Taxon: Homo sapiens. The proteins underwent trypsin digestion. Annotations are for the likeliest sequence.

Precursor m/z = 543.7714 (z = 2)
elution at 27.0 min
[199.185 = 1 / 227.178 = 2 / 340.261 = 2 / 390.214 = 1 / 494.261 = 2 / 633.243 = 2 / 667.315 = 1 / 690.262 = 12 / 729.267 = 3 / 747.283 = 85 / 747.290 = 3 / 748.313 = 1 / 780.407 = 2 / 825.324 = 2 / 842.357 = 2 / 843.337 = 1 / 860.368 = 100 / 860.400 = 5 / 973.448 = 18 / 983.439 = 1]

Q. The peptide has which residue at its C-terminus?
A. Arginine, i.e. R.

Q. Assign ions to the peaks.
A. y3 (390.214), y4 (633.243), y5 (690.262), y6 (747.283), y7 (860.368), y8 (973.448), b2 (227.178), b3 (340.261), y6-H2O (729.267), y7-H2O (842.357), y7-NH3 (843.337)

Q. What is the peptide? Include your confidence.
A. ILLGGY[+79.9663]QSR (99%)